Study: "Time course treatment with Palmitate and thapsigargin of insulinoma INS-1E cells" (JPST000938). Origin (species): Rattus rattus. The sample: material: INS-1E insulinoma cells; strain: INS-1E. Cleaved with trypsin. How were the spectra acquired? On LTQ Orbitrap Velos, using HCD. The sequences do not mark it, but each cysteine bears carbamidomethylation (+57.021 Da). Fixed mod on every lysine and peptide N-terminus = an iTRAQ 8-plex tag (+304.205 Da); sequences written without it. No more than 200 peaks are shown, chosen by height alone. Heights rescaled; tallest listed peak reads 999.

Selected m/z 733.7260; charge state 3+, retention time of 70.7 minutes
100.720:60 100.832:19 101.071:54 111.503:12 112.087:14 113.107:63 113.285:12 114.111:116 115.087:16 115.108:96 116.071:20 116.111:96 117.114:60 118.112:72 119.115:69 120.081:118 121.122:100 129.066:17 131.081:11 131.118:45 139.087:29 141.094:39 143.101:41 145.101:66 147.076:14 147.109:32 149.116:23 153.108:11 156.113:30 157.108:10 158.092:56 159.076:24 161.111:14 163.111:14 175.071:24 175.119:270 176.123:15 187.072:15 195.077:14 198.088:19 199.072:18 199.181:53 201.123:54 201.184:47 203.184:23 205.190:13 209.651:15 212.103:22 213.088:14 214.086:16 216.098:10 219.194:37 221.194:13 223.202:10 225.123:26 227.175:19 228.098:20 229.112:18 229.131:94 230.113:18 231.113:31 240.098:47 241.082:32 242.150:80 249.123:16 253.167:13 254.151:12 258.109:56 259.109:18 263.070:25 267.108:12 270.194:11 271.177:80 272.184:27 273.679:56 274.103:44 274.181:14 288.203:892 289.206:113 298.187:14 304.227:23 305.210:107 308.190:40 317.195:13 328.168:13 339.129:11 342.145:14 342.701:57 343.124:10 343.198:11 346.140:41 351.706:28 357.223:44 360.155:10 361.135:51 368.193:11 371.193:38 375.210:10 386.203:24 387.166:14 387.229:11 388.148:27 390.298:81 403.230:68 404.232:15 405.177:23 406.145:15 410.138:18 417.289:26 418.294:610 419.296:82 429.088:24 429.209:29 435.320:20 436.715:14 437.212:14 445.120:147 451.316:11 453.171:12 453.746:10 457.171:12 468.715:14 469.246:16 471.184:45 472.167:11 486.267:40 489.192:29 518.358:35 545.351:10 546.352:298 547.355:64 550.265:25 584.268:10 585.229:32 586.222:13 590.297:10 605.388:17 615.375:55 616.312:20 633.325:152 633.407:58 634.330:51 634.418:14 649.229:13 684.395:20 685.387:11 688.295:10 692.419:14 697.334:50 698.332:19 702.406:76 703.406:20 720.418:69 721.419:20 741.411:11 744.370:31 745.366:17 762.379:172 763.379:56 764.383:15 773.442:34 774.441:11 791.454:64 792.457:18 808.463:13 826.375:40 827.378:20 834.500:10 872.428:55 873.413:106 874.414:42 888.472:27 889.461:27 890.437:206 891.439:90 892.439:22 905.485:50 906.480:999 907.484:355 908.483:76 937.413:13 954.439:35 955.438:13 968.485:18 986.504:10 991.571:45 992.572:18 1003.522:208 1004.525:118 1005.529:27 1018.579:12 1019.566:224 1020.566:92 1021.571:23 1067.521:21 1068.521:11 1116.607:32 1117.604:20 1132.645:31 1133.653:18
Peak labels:
- 101.071: imm. Q
- 112.087: imm. R-NH3
- 113.107: reporter ion
- 114.111: reporter ion
- 115.108: reporter ion
- 116.111: reporter ion
- 117.114: reporter ion
- 118.112: reporter ion
- 119.115: reporter ion
- 121.122: reporter ion
- 131.081: internal-SA-CO
- 147.076: internal-SS-CO
- 157.108: y1-H2O
- 158.092: y1-NH3
- 159.076: internal-SA
- 175.071: internal-SS
- 175.119: y1
- 176.123: y1 iso1
- 187.072: internal-AD
- 198.088: internal-QS-H2O
- 199.181: internal-LI-CO
- 216.098: internal-QS
- 227.175: internal-LI
- 230.113: internal-QE-CO
- 240.098: internal-QE-H2O
- 242.150: internal-IQ
- 258.109: internal-QE
- 259.109: internal-QE iso1
- 263.070: internal-M(ox)D
- 270.194: y2-H2O
- 271.177: y2-NH3
- 272.184: y2-NH3 iso1
- 274.103: internal-SAD
- 288.203: y2
- 289.206: y2 iso1
- 305.210: cleaved tag
- 361.135: internal-SSAD
- 371.193: internal-IQE
- 386.203: y3-NH3
- 390.298: a1
- 403.230: y3
- 404.232: y3 iso1
- 405.177: y6-NH3++
- 410.138: internal-FM(ox)D
- 418.294: b1
- 419.296: b1 iso1
- 468.715: y7-H2O++
- 486.267: y4-CH4SO
- 518.358: a2
- 546.352: b2
- 547.355: b2 iso1
- 550.265: y4
- 605.388: a3
- 615.375: b3-H2O
- 633.325: y5-CH4SO
- 634.330: y5-CH4SO iso1
- 692.419: a4
- 697.334: y5
- 698.332: y5 iso1
- 702.406: b4-H2O
- 703.406: b4-H2O iso1
- 720.418: b4
- 721.419: b4 iso1
- 762.379: y6-CH4SO
- 763.379: y6-CH4SO iso1
- 764.383: y6-CH4SO iso2
- 773.442: b5-H2O
- 774.441: b5-H2O iso1
- 791.454: b5
- 792.457: b5 iso1
- 826.375: y6
- 827.378: y6 iso1
- 888.472: b6-H2O
- 889.461: b6-NH3
- 890.437: y7-CH4SO
- 891.439: y7-CH4SO iso1
- 892.439: y7-CH4SO iso2
- 906.480: b6
- 907.484: b6 iso1
- 908.483: b6 iso2
- 937.413: y7-NH3
- 954.439: y7
- 955.438: y7 iso1
- 991.571: a7
- 992.572: a7 iso1
- 1003.522: y8-CH4SO
- 1004.525: y8-CH4SO iso1
- 1005.529: y8-CH4SO iso2
- 1019.566: b7
- 1020.566: b7 iso1
- 1021.571: b7 iso2
- 1067.521: y8
- 1068.521: y8 iso1
- 1116.607: y9-CH4SO
- 1117.604: y9-CH4SO iso1
- 1132.645: b8
- 1133.653: b8 iso1
First choice: IQSSADLIIQEFM(ox)DLR (high)
Modified residues: oxidation on M13; Formula: C89[13C]7H159N24[15N]O31S; Theoretical neutral mass: 2198.1560 Da; Error: +0.1 ppm; Cleavages seen: 14 of 15; Protein match: Dystonin (Dst, A0A8I5ZQD4); Residues: 1566-1581; Neutral mass: 2198.156 Da; Order not shown by the fragments: none